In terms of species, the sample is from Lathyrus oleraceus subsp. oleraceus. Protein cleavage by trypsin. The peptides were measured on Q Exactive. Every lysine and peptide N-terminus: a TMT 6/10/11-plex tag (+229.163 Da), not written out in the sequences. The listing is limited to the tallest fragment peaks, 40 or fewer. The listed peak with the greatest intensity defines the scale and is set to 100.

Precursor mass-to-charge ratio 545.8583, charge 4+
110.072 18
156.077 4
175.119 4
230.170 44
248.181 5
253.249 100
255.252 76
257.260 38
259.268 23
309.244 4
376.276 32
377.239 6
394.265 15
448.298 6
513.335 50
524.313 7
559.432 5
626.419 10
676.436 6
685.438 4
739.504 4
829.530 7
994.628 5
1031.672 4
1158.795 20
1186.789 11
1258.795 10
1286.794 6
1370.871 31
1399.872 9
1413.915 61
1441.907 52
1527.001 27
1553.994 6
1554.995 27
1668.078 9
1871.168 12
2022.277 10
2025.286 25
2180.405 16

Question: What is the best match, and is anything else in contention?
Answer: KQNKPSALLHK
Match confidence: 99%

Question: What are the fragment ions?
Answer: Imm-H = 110.072 | intact tag = 230.170 | y1+ = 376.276 | y2+ = 513.335 | a1+ = 559.432 | y3+ = 626.419 | y4+ = 739.504 | b3+ = 829.530 | y7+ = 994.628 | a4+ = 1158.795 | b4+ = 1186.789 | b6+ = 1370.871 | a7+ = 1413.915 | b7+ = 1441.907 | a8+ = 1527.001 | b8+ = 1554.995 | b9+ = 1668.078 | prec+ = 2180.405

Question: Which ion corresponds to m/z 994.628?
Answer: What appears at m/z 994.628 is y7+, namely the last 7 residues (PSALLHK), charge 1+.

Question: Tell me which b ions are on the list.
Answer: b3, b4, b6, b7, b8 and b9.

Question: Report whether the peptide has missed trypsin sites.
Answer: It contains 1, located after K1.